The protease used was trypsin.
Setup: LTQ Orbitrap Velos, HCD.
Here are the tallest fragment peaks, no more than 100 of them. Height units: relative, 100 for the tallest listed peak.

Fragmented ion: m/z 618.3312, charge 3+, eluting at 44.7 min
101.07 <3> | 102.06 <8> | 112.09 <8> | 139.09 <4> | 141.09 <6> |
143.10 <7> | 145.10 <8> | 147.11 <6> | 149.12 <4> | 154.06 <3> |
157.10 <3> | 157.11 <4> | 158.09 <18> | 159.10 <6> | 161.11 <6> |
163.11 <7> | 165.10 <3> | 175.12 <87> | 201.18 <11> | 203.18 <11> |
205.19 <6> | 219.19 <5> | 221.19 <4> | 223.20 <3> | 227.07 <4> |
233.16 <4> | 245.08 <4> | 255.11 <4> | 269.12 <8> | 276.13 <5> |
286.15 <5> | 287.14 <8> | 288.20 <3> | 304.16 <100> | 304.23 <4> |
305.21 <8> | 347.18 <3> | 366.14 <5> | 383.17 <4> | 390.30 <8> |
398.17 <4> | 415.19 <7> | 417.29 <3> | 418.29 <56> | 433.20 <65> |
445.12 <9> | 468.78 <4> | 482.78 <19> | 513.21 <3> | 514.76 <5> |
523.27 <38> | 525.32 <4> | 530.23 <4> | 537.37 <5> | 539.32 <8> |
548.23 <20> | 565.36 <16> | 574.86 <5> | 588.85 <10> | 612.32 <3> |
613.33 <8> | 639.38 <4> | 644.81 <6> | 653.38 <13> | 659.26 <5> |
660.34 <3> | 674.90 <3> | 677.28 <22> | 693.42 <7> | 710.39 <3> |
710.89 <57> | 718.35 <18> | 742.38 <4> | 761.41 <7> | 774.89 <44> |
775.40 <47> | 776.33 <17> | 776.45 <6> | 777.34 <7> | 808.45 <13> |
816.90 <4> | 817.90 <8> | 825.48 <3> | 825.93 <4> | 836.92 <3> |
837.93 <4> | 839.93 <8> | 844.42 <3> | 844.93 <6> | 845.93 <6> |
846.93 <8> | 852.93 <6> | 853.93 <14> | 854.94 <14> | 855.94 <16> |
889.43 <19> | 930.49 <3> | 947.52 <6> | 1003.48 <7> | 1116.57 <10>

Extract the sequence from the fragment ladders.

Precursor record: m/z 618.3312 | charge 3+ | neutral mass 1851.972 Da.

Take water plus a proton (19.018) as the start and read the y series from the C-terminus:
y1 175.12: +156.10 = R
y2 304.16: +129.04 = E
y3 433.20: +129.04 = E
y4 548.23: +115.03 = D
y5 677.28: +129.05 = E
y7 889.43: +212.15 = a gap, perhaps L/I + V
Step from the final y ion to the whole peptide (MH+): 963.55 = a gap that this step does not resolve

Reading from the N-terminal end, the b series starts at a proton (1.007):
b1 418.29: +417.28 = L/I with the terminal +304.21
b2 565.36: +147.07 = F
b3 693.42: +128.06 = Q
b4 808.45: +115.03 = D

Joining the ladders at b 808.45 and y 889.43: 156.11 = R

From these steps alone: [iTRAQ8plex]-LFQDR[212.15 Da]EDEER. Each L may be isoleucine.

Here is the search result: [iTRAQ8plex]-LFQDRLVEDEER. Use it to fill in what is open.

LV accounts for the 212.15 gap (calc. 212.152).
Peptide mass: 1851.963 Da (calculated).

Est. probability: 90%
Interpreted peaks: y(1) (175.12) | y(2) (304.16) | y(3) (433.20) | y(4) (548.23) | y(5) (677.28) | y(6) (776.33) | y(7) (889.43) | y(8)++ (523.27) | y(10)++ (644.81) | y(11)++ (718.35) | b(1) (418.29) | b(2) (565.36) | b(3) (693.42) | b(4) (808.45) | b(5)++ (482.78) | b(6)++ (539.32) | b(7)++ (588.85) | b(8)++ (653.38) | b(9)++ (710.89) | b(10)++ (775.40) | b(11)++ (839.93) | y(1)-H2O (157.11) | y(1)-NH3 (158.09) | y(2)-H2O (286.15) | y(2)-NH3 (287.14) | y(3)-H2O (415.19) | y(5)-H2O (659.26) | y(8)-NH3++ (514.76) | b(5)-NH3 (947.52) | a(1) (390.30) | a(2) (537.37) | p-H2O+++ (612.32) | int. ED-H2O (227.07) | int. ED (245.08) | int. FQ (276.13) | imm(Q) (101.07) | imm(E) (102.06) | imm(R-NH3) (112.09) | whole tag (305.21) | y(6) M+1 (777.34)